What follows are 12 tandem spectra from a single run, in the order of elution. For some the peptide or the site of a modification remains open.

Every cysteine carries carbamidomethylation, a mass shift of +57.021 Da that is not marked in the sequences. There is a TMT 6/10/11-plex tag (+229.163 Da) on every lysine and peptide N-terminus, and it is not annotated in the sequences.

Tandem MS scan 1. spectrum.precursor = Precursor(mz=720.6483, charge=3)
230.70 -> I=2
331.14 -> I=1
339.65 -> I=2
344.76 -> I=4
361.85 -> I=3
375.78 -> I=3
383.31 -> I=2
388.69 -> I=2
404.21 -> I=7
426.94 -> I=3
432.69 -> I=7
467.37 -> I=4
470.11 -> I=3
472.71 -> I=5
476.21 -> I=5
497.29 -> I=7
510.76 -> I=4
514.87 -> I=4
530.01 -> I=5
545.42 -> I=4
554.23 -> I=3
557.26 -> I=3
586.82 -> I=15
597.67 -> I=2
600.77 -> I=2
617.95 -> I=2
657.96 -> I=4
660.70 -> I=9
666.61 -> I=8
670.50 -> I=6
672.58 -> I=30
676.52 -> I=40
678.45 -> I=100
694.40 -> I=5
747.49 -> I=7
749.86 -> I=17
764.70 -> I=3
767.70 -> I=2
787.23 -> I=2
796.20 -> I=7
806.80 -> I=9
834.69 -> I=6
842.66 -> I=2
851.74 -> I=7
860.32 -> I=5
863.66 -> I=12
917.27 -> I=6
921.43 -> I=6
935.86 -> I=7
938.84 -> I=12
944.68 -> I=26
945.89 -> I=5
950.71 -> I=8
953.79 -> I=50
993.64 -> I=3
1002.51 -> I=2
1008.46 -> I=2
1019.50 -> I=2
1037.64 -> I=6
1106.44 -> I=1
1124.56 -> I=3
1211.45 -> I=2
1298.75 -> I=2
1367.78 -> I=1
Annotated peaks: 749.86 b5 | 863.66 b7 +GG | 950.71 b8 +S | 1037.64 b9 +S | 1124.56 b10 +S | 1298.75 b12 +SS | 993.64 b18^2 | 764.70 y7-98 | 851.74 y8-98 | 938.84 y9-98 | 470.11 y9-98^2 | 796.20 y17-98^2 | 860.32 y18-98^2 | 1367.78 b13-98 | 834.69 b15-18^2 | 944.68 b18-98^2
Leading candidate: NQGGYGGSSSSSS(+79.97)YGSGRR
Estimated probability: 0.35
Could also be: NQGGYGGSSSSSSYGS(+79.97)GRR (0.30); NQGGYGGSSSSS(+79.97)SYGSGRR (0.20); NQGGYGGSSSS(+79.97)SSYGSGRR (0.10)
The doubt is over which residue is modified.

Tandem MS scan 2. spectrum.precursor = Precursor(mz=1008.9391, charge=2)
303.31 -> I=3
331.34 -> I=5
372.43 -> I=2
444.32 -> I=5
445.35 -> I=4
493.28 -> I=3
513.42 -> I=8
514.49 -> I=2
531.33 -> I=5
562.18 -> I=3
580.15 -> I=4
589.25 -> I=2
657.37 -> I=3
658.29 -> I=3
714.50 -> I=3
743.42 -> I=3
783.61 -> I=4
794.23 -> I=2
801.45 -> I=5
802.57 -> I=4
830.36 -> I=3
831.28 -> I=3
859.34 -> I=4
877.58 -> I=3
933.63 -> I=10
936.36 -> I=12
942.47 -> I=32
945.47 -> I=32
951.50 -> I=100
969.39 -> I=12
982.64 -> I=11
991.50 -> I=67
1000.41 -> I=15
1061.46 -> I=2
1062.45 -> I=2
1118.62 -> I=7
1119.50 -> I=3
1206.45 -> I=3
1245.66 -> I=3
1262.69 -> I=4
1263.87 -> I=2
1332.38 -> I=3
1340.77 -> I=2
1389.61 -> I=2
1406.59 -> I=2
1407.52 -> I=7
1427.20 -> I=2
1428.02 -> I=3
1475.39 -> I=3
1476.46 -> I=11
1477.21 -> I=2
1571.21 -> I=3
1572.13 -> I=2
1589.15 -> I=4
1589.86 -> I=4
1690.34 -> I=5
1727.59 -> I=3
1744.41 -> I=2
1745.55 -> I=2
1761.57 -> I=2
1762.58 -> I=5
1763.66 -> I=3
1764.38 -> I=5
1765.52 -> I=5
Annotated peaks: 493.28 y5 | 743.42 y7 +YS | 830.36 y8 +S | 1061.46 y11 +SGS | 531.33 y11^2 | 1118.62 y12 +G | 1262.69 y14 +GS | 1406.59 y16 +GS | 444.32 b2 +TL | 1245.66 y14-17 | 1389.61 y16-17 | 513.42 b3-98 | 657.37 b5-98 | 714.50 b6-98 | 801.45 b7-98 | 945.47 b9-98 | 303.31 a1 | 514.49 b3-98+i | 1119.50 y12+i | 1263.87 y14+i
Leading candidate: TLS(+79.97)GSGSGSGSSYSGSSSR
Estimated probability: 0.85
Could also be: TLSGS(+79.97)GSGSGSSYSGSSSR (0.10)
The doubt is over which residue is modified.

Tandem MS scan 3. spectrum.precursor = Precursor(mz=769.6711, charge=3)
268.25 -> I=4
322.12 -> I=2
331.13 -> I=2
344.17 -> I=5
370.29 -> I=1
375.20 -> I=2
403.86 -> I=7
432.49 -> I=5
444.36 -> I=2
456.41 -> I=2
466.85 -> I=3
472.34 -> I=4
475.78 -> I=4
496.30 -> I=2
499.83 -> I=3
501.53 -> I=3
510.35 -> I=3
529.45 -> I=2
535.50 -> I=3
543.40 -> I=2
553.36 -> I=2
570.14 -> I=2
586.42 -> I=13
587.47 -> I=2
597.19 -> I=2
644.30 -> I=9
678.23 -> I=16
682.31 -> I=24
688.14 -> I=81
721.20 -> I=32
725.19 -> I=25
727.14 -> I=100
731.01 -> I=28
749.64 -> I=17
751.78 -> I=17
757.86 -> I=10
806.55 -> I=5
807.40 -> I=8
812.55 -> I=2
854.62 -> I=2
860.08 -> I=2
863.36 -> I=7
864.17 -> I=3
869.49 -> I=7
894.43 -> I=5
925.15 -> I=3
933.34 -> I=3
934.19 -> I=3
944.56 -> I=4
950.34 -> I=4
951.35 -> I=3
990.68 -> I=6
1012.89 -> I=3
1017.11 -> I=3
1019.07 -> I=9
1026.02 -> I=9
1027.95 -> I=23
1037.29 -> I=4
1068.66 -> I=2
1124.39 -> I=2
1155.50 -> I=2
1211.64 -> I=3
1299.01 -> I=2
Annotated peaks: 322.12 y2 +RF | 535.50 y4 +GR | 268.25 y4^2 | 751.78 y14^2 | 344.17 b1 +N | 472.34 b2 +Q | 586.42 b4 +GG | 749.64 b5 +Y | 806.55 b6 +G | 863.36 b7 +G | 950.34 b8 +S | 1124.39 b10 +SS | 1211.64 b11 +S | 456.41 y8-98^2 | 499.83 y9-98^2 | 543.40 y10-98^2 | 731.01 y15-98^2 | 869.49 y18-98^2 | 944.56 b18-98^2 | 682.31 b19-98^3 | 587.47 b4+i | 864.17 b7+i | 951.35 b8+i
Leading candidate: NQGGYGGSSSSSSYGS(+79.97)GRRF
Estimated probability: 0.50
Could also be: NQGGYGGSSSSSS(+79.97)YGSGRRF (0.30); NQGGYGGSSSSS(+79.97)SYGSGRRF (0.15)
The doubt is over which residue is modified.

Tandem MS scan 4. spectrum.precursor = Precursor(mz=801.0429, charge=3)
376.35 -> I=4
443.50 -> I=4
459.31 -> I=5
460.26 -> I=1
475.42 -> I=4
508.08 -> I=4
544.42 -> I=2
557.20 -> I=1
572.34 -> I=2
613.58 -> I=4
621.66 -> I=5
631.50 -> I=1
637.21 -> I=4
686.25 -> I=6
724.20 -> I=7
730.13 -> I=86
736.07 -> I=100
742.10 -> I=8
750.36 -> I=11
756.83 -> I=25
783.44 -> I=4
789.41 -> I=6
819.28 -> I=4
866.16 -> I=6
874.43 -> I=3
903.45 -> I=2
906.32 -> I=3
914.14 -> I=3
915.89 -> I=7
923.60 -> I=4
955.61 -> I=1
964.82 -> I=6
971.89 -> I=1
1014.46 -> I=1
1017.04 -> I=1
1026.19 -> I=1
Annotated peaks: 376.35 y1 +K | 475.42 y2 +V | 459.31 b2 +ND | 544.42 y3-98 | 631.50 y4-98 | 443.50 b4-98^2 | 964.82 b13-98^2 | 460.26 b2+i
Leading candidate: NDKS(+79.97)EEEQSSSS(+79.97)VK
Estimated probability: 0.30
Could also be: NDKS(+79.97)EEEQSSS(+79.97)SVK (0.25); NDKS(+79.97)EEEQSS(+79.97)SSVK (0.15); NDKS(+79.97)EEEQS(+79.97)SSSVK (0.15)
The doubt is over which residue is modified.

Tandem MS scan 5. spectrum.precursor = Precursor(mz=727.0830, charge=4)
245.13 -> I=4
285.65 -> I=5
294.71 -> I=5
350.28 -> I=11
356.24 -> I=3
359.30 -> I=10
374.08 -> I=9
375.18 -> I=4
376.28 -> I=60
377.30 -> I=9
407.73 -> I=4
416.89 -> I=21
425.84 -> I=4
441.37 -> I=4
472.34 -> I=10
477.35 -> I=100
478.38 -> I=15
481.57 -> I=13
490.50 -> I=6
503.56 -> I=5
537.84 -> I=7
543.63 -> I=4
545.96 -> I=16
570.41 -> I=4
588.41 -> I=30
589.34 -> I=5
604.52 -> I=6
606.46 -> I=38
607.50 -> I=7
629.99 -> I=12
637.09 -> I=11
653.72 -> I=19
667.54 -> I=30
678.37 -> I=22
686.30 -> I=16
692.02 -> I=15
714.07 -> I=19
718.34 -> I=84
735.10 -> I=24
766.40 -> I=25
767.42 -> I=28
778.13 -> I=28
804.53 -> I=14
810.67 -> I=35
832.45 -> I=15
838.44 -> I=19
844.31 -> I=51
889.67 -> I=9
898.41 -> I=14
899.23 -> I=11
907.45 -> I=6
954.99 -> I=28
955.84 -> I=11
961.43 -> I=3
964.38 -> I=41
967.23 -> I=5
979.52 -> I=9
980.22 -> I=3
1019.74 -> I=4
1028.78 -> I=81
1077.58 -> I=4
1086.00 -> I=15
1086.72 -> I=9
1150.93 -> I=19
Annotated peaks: 376.28 y1 +K | 477.35 y2 +T | 606.46 y3 +E | 425.84 y5^2 +DE | 979.52 y6 +E | 545.96 b8^2 | 667.54 b10^2 +SR | 907.45 b14^2 | 964.38 b15^2 +L | 1028.78 b16^2 +E | 1086.00 b17^2 +D | 1150.93 b18^2 +E | 588.41 y3-18 | 832.45 y5-18 | 961.43 y6-18 | 766.40 b12-98^2 | 898.41 b14-18^2 | 954.99 b15-18^2 | 377.30 y1+i | 478.38 y2+i | 607.50 y3+i
Leading candidate: NSSQQDNSSRES(+79.97)PSLEDEETK
Estimated probability: 0.85
Could also be: NSSQQDNSS(+79.97)RESPSLEDEETK (0.05)
The doubt is over which residue is modified.

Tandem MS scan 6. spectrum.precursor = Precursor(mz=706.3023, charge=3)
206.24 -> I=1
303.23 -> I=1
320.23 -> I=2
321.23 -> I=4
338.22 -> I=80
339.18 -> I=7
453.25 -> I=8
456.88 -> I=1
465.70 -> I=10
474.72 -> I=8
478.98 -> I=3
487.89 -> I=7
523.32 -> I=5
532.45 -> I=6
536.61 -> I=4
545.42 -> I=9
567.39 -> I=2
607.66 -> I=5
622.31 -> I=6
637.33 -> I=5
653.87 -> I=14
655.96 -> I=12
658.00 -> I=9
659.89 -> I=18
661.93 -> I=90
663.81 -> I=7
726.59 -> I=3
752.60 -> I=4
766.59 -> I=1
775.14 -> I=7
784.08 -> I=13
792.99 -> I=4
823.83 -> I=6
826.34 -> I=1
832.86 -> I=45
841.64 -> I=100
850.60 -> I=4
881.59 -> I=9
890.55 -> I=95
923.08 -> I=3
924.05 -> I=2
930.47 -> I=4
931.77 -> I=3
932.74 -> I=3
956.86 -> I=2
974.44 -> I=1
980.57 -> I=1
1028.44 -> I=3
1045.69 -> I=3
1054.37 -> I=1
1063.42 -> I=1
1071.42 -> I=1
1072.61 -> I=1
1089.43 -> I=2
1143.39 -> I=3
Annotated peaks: 338.22 y2 +YR | 453.25 y3 +D | 974.44 y7 | 487.89 y7^2 | 1089.43 y8 +D | 545.42 y8^2 | 1028.44 b6 | 1143.39 b7 +D | 653.87 b8^2 +Y | 832.86 b11^2 +SRD | 890.55 b12^2 +D | 321.23 y2-17 | 930.47 b6-98 | 465.70 b6-98^2 | 523.32 b7-98^2 | 726.59 b10-98^2 | 784.08 b11-98^2 | 823.83 b11-18^2 | 841.64 b12-98^2 | 881.59 b12-18^2 | 923.08 b13-98^2
Leading candidate: S(+79.97)WSSRDDYSRDDYR
Estimated probability: 0.35
Could also be: SWSS(+79.97)RDDYSRDDYR (0.30); SWS(+79.97)SRDDYSRDDYR (0.30)
The doubt is over which residue is modified.

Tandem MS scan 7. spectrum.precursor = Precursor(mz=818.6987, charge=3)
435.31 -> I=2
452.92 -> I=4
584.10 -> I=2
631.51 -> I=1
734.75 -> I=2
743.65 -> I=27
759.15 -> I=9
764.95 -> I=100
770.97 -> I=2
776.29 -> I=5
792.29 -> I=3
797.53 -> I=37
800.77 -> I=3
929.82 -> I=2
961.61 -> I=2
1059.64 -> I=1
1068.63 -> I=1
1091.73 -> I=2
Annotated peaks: 452.92 y7^2 | 584.10 y9^2 +FD | 776.29 b14^2 | 1091.73 b20-98^2
Leading candidate: M(+15.99)GLAM(+15.99)GGGGGAS(+79.97)FDRAIEMER
Estimated probability: 0.80
Could also be: M(+15.99)GLAMGGGGGAS(+79.97)FDRAIEM(+15.99)ER (0.05)
The doubt is over which residue is modified.

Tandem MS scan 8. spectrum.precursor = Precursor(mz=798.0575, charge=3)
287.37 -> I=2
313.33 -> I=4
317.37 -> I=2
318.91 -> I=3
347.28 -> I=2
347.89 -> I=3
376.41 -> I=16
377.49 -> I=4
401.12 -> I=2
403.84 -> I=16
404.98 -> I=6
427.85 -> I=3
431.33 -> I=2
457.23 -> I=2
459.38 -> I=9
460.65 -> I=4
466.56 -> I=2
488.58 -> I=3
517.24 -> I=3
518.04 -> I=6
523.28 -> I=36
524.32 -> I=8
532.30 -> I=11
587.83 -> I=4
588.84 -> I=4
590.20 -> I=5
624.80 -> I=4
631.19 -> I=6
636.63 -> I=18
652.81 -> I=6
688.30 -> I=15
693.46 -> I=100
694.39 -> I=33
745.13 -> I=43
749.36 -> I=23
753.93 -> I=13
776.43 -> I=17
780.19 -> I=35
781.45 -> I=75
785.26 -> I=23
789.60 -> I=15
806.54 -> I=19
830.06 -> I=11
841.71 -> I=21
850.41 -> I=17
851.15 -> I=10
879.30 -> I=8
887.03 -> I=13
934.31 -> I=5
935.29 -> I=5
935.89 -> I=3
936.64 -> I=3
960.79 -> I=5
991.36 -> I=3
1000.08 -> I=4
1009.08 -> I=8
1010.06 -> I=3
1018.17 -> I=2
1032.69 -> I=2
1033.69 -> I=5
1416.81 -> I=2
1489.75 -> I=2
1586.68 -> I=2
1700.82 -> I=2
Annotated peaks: 376.41 y1 +K | 523.28 y2 +M(+15.99) | 318.91 y3^2 +L | 693.46 y4 +G | 347.28 y4^2 | 806.54 y5 +I | 403.84 y5^2 | 1033.69 y8 +GGL | 317.37 b1 +S | 532.30 b4 +SGA | 934.31 b10 | 991.36 b11 +G | 1586.68 b18 | 850.41 b19^2 +I | 1009.08 b22^2 +GLM(+15.99) | 789.60 y5-17 | 587.83 b14-98^2 | 631.19 b15-98^2 | 688.30 b17-98^2 | 745.13 b18-98^2 | 841.71 b19-18^2 | 830.06 b20-98^2 | 1000.08 b22-18^2 | 636.63 y3 or b14^2 | 785.26 b18-18^2 or b18-17^2 | 377.49 y1+i | 524.32 y2+i | 694.39 y4+i
Leading candidate: SSGAGGGSGSGGS(+79.97)GSGGLIGLM(+15.99)K
Estimated probability: 0.85
Could also be: SSGAGGGSGSGGSGS(+79.97)GGLIGLM(+15.99)K (0.10)
The doubt is over which residue is modified.

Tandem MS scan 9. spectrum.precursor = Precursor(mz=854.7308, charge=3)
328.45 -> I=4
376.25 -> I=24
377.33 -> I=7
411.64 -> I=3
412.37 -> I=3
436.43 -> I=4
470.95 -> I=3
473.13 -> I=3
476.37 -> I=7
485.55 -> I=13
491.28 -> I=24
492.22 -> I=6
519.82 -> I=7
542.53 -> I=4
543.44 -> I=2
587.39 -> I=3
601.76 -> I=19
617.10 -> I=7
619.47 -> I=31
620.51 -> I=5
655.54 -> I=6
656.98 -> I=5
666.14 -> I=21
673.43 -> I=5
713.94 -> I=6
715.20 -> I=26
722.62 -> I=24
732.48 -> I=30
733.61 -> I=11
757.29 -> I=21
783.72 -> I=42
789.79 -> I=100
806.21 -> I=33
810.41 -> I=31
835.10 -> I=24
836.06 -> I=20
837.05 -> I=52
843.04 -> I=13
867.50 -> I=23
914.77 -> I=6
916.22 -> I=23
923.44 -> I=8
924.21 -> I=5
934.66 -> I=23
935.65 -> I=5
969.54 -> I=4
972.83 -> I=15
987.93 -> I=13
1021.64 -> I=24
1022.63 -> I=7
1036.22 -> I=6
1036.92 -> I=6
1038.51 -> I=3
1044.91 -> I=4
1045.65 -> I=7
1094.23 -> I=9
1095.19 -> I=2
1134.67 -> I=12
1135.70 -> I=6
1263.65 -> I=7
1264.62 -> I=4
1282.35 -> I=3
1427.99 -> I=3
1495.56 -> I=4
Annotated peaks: 376.25 y1 +K | 491.28 y2 +D | 619.47 y3 +Q | 732.48 y4 +L | 934.66 y6 +SD | 1021.64 y7 +S | 1134.67 y8 +L | 1263.65 y9 +E | 713.94 y10^2 +Y | 757.29 y11^2 +S | 715.20 b9^2 | 916.22 b13^2 | 972.83 b14^2 +L | 1094.23 b16^2 +QD | 542.53 b3-98 | 655.54 b4-98 | 328.45 b4-98^2 | 411.64 b5-98^2 | 476.37 b6-98^2 | 1038.51 b7-98 | 519.82 b7-98^2 | 601.76 b8-98^2 | 666.14 b9-98^2 | 722.62 b10-98^2 | 806.21 b11-18^2 | 923.44 b14-98^2 | 987.93 b15-98^2 | 1044.91 b16-98^2 | 492.22 y2+i | 620.51 y3+i | 733.61 y4+i | 935.65 y6+i | 1022.63 y7+i | 1135.70 y8+i | 1264.62 y9+i
Leading candidate: S(+79.97)RSLS(+79.97)ESYELSSDLQDK
Estimated probability: 0.25
Could also be: SRS(+79.97)LS(+79.97)ESYELSSDLQDK (0.25); S(+79.97)RSLSES(+79.97)YELSSDLQDK (0.20); SRSLS(+79.97)ES(+79.97)YELSSDLQDK (0.15)
The doubt is over which residue is modified.

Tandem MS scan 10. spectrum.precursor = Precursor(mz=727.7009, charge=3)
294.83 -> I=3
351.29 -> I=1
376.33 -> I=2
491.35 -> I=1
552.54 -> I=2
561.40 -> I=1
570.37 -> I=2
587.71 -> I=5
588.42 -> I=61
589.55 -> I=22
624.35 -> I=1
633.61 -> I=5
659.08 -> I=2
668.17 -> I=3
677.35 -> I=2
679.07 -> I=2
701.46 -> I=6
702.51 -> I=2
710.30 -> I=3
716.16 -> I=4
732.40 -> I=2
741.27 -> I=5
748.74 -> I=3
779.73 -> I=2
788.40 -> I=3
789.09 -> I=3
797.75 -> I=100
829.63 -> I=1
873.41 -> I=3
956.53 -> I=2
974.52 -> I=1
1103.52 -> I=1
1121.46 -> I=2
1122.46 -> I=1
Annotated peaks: 376.33 y1 +K | 491.35 y2 +D | 588.42 y3 +P | 294.83 y3^2 | 701.46 y4 +L | 873.41 b5 | 797.75 b12^2 | 710.30 y11-18^2 | 748.74 b12-98^2 | 788.40 b12-18^2 | 589.55 y3+i | 702.51 y4+i
Leading candidate: ISS(+79.97)FETFGSSQLPDK
Estimated probability: 0.50
Could also be: IS(+79.97)SFETFGSSQLPDK (0.50)
The doubt is over which residue is modified.

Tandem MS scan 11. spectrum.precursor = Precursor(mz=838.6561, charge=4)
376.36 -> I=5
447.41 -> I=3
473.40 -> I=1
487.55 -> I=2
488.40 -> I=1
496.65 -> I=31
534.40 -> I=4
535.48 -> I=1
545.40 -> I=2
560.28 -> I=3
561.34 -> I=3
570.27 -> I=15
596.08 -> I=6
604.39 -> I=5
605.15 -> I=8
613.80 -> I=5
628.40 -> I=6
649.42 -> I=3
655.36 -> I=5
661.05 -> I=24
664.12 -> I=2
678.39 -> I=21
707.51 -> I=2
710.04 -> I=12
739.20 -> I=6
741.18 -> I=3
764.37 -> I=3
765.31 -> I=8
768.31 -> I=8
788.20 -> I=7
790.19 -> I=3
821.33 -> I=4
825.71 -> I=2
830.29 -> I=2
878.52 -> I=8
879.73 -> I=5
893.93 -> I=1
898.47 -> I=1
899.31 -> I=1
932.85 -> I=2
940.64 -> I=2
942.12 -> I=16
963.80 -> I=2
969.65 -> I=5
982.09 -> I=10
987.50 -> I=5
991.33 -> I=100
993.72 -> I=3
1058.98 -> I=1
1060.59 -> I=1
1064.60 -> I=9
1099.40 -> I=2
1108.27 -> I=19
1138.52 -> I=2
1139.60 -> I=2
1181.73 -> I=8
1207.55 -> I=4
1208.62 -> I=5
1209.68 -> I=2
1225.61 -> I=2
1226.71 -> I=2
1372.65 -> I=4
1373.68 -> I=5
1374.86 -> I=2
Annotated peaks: 376.36 y1 +K | 447.41 y2 +A | 534.40 y3 +S | 649.42 y4 +D | 942.12 y12^2 | 661.05 y13^3 +P | 560.28 b3 +SQD | 707.51 b4 +F | 878.52 b6 +GN | 991.33 b7 +L | 496.65 b7^2 | 570.27 b8^2 +F | 1372.65 b10 +SF | 1208.62 b9-17 | 535.48 y3+i | 1209.68 b9-17+i
Leading candidate: SQDFGNLFSFPSYSQKS(+79.97)EDDSAK
Estimated probability: 0.65
Could also be: SQDFGNLFSFPSYS(+79.97)QKSEDDSAK (0.20); SQDFGNLFSFPSY(+79.97)SQKSEDDSAK (0.05)
The doubt is over which residue is modified.

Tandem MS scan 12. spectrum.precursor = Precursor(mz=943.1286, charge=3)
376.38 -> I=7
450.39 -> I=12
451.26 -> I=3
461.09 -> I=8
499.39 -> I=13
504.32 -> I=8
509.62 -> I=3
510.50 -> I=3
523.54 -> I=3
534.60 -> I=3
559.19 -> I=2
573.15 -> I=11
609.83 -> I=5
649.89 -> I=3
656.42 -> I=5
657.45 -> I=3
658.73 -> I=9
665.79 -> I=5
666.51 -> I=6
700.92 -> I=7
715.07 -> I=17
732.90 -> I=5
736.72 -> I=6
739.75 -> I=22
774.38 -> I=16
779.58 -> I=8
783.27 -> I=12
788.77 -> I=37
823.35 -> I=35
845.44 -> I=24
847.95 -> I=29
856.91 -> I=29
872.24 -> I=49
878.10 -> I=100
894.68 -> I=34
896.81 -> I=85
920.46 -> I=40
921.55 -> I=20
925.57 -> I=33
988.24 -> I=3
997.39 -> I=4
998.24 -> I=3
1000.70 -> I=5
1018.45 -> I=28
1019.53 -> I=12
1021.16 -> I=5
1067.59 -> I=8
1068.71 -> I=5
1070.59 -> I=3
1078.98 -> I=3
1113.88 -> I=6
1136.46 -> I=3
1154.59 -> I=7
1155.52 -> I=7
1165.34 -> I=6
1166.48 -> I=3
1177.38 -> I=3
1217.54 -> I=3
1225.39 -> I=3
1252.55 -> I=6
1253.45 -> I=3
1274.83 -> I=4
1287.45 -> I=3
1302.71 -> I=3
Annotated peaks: 376.38 y1 +K | 504.32 y2 +Q | 1018.45 y6 | 1252.55 y8 +SF | 499.39 b4^2 | 658.73 b7^2 +FGN | 715.07 b8^2 +L | 788.77 b9^2 +F | 1078.98 b14^2 | 920.46 y6-98 | 1067.59 y7-98 | 1154.59 y8-98 | 656.42 b2-98 | 450.39 b4-98^2 | 665.79 b8-98^2 | 739.75 b9-98^2 | 783.27 b10-98^2 | 856.91 b11-98^2 | 1113.88 b15-98^2 | 461.09 y6-98^2 or y5^2 | 573.15 b5^2 or y3-98 | 896.81 b11-18^2 or b11-17^2 | 657.45 b2-98+i | 1019.53 y6+i | 1068.71 y7-98+i | 1253.45 y8+i
Leading candidate: KS(+79.97)QDFGNLFSFPSYS(+79.97)QK
Estimated probability: 0.90
Could also be: KS(+79.97)QDFGNLFSFPS(+79.97)YSQK (0.10)
The doubt is over which residue is modified.

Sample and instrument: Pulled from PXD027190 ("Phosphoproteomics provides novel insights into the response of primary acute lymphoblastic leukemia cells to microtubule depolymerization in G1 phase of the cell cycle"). Species sampled: Homo sapiens. Experimental condition: strain: ALL-5 primary acute lymphoblastic leukemia cells; material: cells (G1 phase, elutriated); health: acute lymphoblastic leukemia; medium: Iscove's Modified Dulbecco's Medium with supplements; extract: phosphopeptide enriched (TiO2 and Fe-NTA). Protease for the digest: trypsin. Acquisition was done on Orbitrap Fusion Lumos. The fragment scans are low resolution (about ±0.5 m/z).